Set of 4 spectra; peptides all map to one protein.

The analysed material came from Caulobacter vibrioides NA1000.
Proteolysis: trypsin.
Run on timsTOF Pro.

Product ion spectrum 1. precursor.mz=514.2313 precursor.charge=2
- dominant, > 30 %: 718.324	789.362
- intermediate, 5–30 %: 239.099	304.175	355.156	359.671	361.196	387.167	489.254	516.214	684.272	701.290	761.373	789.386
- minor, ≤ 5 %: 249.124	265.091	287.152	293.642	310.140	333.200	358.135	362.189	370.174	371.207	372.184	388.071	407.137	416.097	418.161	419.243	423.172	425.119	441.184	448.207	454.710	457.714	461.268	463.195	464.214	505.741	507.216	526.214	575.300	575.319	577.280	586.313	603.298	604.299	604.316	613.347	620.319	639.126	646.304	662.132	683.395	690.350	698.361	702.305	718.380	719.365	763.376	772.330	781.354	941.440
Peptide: RFGQNDAYG 0.99
Peaks accounted for: [(239.099, "y2"), (287.152, "b2-NH3"), (293.642, "b5-NH3++"), (304.175, "b2"), (310.140, "y3"), (333.200, "a3"), (358.135, "int(QND)"), (361.196, "b3"), (489.254, "b4"), (575.300, "a5"), (603.298, "b5"), (718.324, "b6"), (772.330, "b7-NH3"), (789.362, "b7")]

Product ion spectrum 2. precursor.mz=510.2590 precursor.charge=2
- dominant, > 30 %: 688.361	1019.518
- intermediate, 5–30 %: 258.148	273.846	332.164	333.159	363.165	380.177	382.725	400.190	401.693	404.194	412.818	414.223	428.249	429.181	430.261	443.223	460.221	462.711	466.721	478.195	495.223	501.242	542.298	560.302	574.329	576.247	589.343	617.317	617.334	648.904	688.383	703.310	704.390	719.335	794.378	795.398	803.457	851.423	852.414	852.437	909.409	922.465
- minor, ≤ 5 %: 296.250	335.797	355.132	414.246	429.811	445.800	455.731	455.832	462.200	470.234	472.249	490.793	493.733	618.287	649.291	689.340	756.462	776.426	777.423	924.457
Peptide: PAYAGDQVAK 0.99
Peaks accounted for: [(332.164, "b3"), (363.165, "int(AYAG)"), (428.249, "y4-NH3"), (460.221, "b5"), (542.298, "y5-H2O"), (560.302, "y5"), (617.317, "y6"), (688.361, "y7"), (703.310, "b7"), (851.423, "y8"), (922.465, "y9"), (1019.518, "parent")]

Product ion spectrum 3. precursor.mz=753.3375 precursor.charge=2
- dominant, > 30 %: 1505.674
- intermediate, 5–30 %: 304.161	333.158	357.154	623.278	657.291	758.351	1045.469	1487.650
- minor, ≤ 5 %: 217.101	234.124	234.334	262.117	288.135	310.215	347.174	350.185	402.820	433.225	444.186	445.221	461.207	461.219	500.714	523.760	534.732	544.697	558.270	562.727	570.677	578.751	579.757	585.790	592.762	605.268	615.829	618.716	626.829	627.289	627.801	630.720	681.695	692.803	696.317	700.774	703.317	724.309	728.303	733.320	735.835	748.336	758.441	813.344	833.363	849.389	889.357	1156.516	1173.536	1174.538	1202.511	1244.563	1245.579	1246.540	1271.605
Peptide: NFAQPW[Trp->Kynurenin]THTDER 0.90
Peaks accounted for: [(234.124, "a2"), (262.117, "b2"), (304.161, "y2"), (333.158, "b3"), (347.174, "int(FAQ)"), (444.186, "b4-NH3"), (461.219, "b4"), (558.270, "b5"), (578.751, "y9-NH3++"), (592.762, "b10-H2O++"), (627.289, "int(PW[Trp->Kynurenin]THT)"), (657.291, "y5"), (696.317, "y11++"), (748.336, "b6"), (758.351, "y6"), (849.389, "b7"), (1045.469, "y8"), (1156.516, "y9-NH3"), (1173.536, "y9"), (1174.538, "y9 13C"), (1202.511, "b10"), (1244.563, "y10"), (1505.674, "parent")]

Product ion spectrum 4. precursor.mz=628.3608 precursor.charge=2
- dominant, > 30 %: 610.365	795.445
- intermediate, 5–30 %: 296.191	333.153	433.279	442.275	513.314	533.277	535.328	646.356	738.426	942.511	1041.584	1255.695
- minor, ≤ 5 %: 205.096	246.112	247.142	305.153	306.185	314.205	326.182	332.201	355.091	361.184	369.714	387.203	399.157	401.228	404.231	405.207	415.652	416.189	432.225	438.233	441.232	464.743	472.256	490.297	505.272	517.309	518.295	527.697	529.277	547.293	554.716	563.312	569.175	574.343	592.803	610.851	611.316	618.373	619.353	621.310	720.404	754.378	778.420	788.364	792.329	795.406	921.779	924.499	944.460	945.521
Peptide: LTVFGQPAPGLR 0.99
Peaks accounted for: [(205.096, "int(FG)"), (247.142, "int(VF)"), (296.191, "b3-H2O"), (314.205, "b3"), (333.153, "int(FGQ)"), (369.714, "y7++"), (432.225, "int(VFGQ)"), (442.275, "y4"), (490.297, "a5"), (513.314, "y5"), (518.295, "b5"), (563.312, "y11-NH3++"), (610.365, "y6"), (619.353, "parent-H2O++"), (646.356, "b6"), (738.426, "y7"), (778.420, "y8-NH3"), (795.445, "y8"), (942.511, "y9"), (1041.584, "y10")]

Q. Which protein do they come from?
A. TonB-dependent receptor (CCNA_03023, A0A0H3CAJ6).

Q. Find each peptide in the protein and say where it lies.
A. PAYAGDQVAK (46-55), RFGQNDAYG (205-213), NFAQPWTHTDER (283-294), LTVFGQPAPGLR (577-588).

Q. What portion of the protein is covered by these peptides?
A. Residue count: 43 covered of 721 total (6%).